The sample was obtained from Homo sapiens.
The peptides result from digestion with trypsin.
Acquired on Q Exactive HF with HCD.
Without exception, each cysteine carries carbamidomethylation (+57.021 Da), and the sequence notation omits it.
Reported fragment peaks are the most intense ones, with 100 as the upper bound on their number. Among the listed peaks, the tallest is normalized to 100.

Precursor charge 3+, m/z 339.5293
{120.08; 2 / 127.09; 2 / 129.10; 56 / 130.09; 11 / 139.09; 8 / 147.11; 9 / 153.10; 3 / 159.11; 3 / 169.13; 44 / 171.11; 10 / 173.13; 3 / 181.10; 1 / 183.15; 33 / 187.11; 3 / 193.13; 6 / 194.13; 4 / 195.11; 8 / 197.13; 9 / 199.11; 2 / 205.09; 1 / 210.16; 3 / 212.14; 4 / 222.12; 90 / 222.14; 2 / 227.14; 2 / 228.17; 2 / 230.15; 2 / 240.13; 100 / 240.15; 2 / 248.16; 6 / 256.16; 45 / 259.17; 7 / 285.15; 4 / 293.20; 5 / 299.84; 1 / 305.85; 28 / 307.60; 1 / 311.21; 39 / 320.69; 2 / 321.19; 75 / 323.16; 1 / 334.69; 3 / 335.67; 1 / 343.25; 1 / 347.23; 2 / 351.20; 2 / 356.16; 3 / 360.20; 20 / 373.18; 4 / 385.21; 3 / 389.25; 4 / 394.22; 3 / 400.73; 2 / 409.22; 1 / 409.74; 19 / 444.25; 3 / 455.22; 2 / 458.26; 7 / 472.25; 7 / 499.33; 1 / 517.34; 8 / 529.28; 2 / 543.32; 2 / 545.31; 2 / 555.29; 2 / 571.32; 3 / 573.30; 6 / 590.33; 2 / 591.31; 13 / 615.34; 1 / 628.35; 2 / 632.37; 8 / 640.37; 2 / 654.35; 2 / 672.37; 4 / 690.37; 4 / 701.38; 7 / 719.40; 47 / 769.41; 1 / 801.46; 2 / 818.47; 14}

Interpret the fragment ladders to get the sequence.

Precursor: m/z 339.5293; charge: 3+; neutral mass: 1015.566 Da.

In the y series, reading runs from the C-terminus and begins at water plus a proton (19.018):
y1 147.11: +128.09 = K
y2 248.16: +101.05 = T
y3 347.23: +99.07 = V
y? 517.34: +170.11 = a gap that fits A + V, or G + L/I (order open)
y? 632.37: +115.03 = D
y? 719.40: +87.03 = S
y? 818.47: +99.07 = V
From the final y ion to the whole peptide (MH+): 198.10 = a gap that fits P + T (order open)

b ions read from the N-terminal end; the starting point is a proton (1.007):
b2 199.11: +198.10 = a gap that fits P + T (order open)
b? 769.41: +570.30 = an unresolved gap
Last b ion to whole peptide (MH+, less water): 229.15 = a gap that fits K + T (order open)

These steps get as far as (198.10 Da)VSD(170.11 Da)VTK, leaving the gaps open.

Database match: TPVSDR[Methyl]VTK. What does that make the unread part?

TP accounts for the 198.10 gap (calc. 198.100).
R[Methyl] accounts for the 170.11 gap (calc. 170.117).
Total: 1015.566 Da calculated, 1015.566 Da from the precursor.

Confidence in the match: highly likely
Assignments: 147.11 y1, 248.16 y2, 347.23 y3, 517.34 y4, 259.17 y4^2, 632.37 y5, 719.40 y6, 360.20 y6^2, 818.47 y7, 409.74 y7^2, 458.26 y8^2, 305.85 y8^3, 199.11 b2, 335.67 b6^2, 769.41 b7, 385.21 b7^2, 129.10 y1-H2O, 130.09 y1-NH3, 230.15 y2-H2O, 499.33 y4-H2O, 615.34 y5-NH3, 701.38 y6-H2O, 351.20 y6-H2O^2, 400.73 y7-H2O^2, 181.10 b2-H2O, 171.11 a2, 373.18 internal SDR[Methyl], 472.25 internal VSDR[Methyl]